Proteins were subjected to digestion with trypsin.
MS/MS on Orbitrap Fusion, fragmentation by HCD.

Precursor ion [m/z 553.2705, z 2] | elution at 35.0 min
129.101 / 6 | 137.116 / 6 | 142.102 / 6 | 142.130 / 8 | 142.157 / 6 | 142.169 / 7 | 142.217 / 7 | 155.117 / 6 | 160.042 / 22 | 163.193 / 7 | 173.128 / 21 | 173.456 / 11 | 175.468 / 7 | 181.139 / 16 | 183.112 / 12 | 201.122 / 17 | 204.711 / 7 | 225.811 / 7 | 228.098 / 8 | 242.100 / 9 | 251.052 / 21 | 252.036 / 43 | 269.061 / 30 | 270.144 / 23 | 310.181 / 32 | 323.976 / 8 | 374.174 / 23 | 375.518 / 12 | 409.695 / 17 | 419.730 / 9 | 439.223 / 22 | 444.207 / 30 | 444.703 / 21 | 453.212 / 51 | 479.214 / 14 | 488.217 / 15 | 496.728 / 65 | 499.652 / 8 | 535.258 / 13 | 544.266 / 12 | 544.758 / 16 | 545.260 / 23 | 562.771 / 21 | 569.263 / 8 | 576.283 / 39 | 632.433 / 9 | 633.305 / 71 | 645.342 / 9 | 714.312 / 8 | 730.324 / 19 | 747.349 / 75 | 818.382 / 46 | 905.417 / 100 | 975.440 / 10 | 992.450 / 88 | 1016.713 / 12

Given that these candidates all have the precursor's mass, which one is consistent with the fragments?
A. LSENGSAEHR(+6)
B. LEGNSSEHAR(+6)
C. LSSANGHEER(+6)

C
Matches (b and y ions) = 7 for A, 3 for B and 14 for C.

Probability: 0.99
Peak identities:
a2	173.13
y1	181.14
b2-H2O	183.11
b2	201.12
b3-H2O	270.14
y2	310.18
y6(2+)	374.17
y7(2+)	409.70
y3	439.22
y8-H2O(2+)	444.21
y8-NH3(2+)	444.70
y8(2+)	453.21
y9-NH3(2+)	488.22
y9(2+)	496.73
precursor-H2O(2+)	544.27
precursor-NH3(2+)	544.76
y4	576.28
y5	633.31
y6-NH3	730.32
y6	747.35
y7	818.38
y8	905.42
y9	992.45